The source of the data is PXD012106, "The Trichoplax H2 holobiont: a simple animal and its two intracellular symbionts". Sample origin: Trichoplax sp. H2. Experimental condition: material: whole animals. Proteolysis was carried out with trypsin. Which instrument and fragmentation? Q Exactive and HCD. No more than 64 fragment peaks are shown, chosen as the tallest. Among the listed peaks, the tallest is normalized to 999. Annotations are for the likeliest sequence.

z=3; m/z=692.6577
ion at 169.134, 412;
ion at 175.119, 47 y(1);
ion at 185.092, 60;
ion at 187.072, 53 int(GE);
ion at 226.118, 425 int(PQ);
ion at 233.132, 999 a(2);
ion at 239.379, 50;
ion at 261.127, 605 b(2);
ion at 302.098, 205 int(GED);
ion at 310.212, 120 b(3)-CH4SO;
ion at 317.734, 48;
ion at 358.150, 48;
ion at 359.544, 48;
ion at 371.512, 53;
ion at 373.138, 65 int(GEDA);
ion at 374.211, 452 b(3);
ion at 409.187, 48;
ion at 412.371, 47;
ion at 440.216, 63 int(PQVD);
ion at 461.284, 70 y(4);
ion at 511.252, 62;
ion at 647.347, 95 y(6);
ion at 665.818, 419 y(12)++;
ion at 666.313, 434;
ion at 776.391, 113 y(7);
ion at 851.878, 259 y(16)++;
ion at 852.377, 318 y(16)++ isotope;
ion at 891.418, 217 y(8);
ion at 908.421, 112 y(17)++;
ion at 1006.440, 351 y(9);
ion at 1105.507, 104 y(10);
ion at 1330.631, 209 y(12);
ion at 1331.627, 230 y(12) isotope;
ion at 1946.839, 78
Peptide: M(ox)LLGEDAPQVDDEGEGKTR
Probability correct: 0.99
Other candidates: none in contention
PTMs: oxidation on M1
Formula: C84H138N24O35S
Calculated monoisotopic mass: 2074.9477 Da
Mass error: +1.7 ppm
Share of listed intensity explained: 80%
Source protein: Prolyl 4-hydroxylase alpha subunit Fe(2+) 2OG dioxygenase domain-containing protein (TRIADDRAFT_64016, B3RZK4)
Location: 505-523
Precursor neutral mass: 2074.951 Da
Residues whose order the peaks leave open: M1-L2, G4-A7, P8-Q9, G14-E15, G16-T18